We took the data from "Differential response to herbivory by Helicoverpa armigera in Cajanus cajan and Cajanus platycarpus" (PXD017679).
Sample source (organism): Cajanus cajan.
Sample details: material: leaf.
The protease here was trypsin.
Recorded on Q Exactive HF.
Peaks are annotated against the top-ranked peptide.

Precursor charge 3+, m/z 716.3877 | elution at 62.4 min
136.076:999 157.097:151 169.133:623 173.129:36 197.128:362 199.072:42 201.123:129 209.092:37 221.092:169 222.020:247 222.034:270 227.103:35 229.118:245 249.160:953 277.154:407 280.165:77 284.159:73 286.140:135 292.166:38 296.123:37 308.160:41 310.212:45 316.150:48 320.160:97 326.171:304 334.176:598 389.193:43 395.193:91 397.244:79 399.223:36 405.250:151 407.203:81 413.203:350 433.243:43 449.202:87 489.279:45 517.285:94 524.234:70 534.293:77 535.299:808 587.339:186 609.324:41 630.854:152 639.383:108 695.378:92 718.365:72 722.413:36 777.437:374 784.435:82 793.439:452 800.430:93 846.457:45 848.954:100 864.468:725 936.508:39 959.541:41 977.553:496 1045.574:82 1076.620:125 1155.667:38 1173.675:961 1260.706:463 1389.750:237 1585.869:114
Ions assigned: 136.08 (immonium Y); 1173.68 (y12); 249.16 (a2); 535.30 (y5); 864.47 (y9); 169.13 (PV-CO internal); 334.18 (b3); 977.55 (y10); 1260.71 (y13); 793.44 (y16^2); 277.15 (b2); 777.44 (y8); 197.13 (PV internal); 413.20 (PVES internal); 326.17 (VEP internal); 229.12 (VE internal); 1389.75 (y14); 587.34 (y12^2); 221.09 (YG internal); 630.85 (y13^2); 157.10 (GV internal); 405.25 (a4); 286.14 (GVE internal); 201.12 (LS internal); 1076.62 (y11); 1585.87 (y16); 848.95 (y17-H2O^2); 320.16 (YGV internal); 695.38 (y14^2); 449.20 (YGVE internal); 784.44 (y16-H2O^2); 397.24 (SPVL internal); 284.16 (SPV internal); 316.15 (VES internal); 846.46 (y9-H2O); 310.21 (PVL internal); 489.28 (y10^2); 389.19 (PGPH internal); 433.24 (b4); 609.32 (PVESPV internal); 959.54 (y10-H2O); 308.16 (VEP-H2O internal); 1155.67 (y12-H2O); 209.09 (EP-H2O internal); 173.13 (LS-CO internal); 227.10 (EP internal)
Sequence: LYGVEPVESPVLSGGKPGPHK (confident)
Calculated mass: 2146.1423 Da
Explained intensity: 88%
Backbone bonds with an ion: 12 of 20
Protein: Cysteine synthase (KK1_045877, A0A151QSJ5)
Measured neutral mass: 2146.141 Da
Order not shown by the fragments: L1-Y2, P6-V7, G14-K16, P17-K21